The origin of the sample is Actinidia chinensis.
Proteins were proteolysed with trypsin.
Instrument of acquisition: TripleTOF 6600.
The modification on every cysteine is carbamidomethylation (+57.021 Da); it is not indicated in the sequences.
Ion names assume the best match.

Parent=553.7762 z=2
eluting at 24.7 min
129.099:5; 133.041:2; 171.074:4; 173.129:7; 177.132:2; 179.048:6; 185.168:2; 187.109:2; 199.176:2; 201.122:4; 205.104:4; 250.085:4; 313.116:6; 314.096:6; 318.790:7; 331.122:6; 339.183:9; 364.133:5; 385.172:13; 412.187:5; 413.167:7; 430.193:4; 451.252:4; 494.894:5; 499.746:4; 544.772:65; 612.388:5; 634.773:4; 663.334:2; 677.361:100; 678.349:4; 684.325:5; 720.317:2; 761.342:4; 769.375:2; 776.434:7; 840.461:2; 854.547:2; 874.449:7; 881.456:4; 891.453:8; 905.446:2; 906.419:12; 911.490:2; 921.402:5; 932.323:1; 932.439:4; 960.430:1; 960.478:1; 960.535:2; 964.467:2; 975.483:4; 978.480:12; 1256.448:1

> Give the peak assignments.
b(3)-H2O (313.12) | b(3)-NH3 (314.10) | b(3) (331.12) | y(5)++ (339.18) | b(4)-H2O (412.19) | b(4)-NH3 (413.17) | b(4) (430.19) | precursor-H2O++ (544.77) | y(5) (677.36) | b(7) (769.38) | y(6) (776.43) | y(7) (891.45) | b(8) (932.44) | y(8)-H2O (960.48) | y(8) (978.48)

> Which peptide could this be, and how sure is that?
QSDVPEIYR
ID confidence: very high

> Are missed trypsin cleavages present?
None.

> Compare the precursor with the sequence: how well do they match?
The calculated m/z equals 553.7775; accordingly, the error equals -2.3 ppm.

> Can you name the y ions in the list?
y5, y6, y7 and y8.

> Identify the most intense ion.
Assignment for m/z 677.361: y(5), i.e. the last 5 residues (PEIYR), charge 1+.